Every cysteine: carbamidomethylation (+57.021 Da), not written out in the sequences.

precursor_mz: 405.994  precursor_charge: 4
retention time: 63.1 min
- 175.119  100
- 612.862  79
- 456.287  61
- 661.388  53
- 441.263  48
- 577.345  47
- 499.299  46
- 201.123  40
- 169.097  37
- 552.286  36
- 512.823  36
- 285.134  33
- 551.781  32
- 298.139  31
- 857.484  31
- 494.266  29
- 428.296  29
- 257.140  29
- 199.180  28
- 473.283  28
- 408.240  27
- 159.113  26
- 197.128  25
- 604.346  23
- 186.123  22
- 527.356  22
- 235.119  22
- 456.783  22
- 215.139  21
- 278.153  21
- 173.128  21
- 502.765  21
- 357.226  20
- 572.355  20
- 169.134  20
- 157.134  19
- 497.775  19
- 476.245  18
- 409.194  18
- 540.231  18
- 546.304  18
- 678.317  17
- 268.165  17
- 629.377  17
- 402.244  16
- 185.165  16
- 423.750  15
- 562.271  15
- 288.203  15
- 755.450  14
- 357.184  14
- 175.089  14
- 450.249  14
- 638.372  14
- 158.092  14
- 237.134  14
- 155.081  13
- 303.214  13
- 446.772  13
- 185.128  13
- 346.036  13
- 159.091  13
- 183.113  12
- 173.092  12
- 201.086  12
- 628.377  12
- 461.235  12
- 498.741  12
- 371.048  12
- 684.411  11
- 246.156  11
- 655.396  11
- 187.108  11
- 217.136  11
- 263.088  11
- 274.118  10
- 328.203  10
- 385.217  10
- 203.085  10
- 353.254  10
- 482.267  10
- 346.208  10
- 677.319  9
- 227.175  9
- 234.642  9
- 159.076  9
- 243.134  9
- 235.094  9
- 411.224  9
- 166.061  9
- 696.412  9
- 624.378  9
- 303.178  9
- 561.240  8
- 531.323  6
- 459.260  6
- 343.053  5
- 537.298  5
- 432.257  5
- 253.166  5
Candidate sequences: not identified

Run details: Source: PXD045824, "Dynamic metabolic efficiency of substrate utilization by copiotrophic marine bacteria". Organisms in this study: Alteromonas macleodii and Ruegeria pomeroyi DSS-3. The sample: strain: DSS-3; material: cells; medium: acetate. Protease for the digest: trypsin. The mass spectrometer was Orbitrap Fusion.